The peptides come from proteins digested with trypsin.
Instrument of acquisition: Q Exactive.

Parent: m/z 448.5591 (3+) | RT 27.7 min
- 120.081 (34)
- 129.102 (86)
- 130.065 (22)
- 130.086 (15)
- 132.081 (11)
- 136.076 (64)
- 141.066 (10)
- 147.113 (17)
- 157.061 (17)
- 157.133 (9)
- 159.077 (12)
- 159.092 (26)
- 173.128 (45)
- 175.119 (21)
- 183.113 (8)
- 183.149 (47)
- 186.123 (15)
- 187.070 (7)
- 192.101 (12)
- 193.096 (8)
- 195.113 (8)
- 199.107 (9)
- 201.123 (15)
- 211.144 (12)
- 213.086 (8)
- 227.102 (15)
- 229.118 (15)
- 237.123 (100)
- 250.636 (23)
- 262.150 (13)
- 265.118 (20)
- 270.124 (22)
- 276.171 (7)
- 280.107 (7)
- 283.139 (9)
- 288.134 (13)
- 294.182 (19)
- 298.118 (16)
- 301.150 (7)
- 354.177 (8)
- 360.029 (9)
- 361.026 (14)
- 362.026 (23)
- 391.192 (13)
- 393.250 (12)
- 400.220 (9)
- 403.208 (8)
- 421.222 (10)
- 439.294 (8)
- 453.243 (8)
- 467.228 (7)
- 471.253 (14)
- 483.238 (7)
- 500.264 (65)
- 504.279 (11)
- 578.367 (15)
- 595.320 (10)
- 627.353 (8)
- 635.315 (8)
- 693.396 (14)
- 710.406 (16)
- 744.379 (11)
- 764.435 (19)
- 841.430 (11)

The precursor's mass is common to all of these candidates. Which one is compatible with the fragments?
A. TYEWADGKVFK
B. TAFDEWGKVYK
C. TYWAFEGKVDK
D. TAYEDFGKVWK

Answer A: TYEWADGKVFK. Counting the matched b and y ions gives 7 for A, 1 for B, 2 for C and 2 for D.

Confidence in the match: 99%
Peak labels:
- 120.08: immonium F
- 129.10: y1-H2O+
- 130.09: y1-NH3+
- 136.08: immonium Y
- 147.11: y1+
- 159.09: immonium W
- 237.12: a2+
- 265.12: b2+
- 276.17: y2-H2O+
- 294.18: y2+
- 301.15: internal DGK
- 393.25: y3+
- 400.22: internal DGKV
- 578.37: y5+
- 693.40: y6+
- 764.44: y7+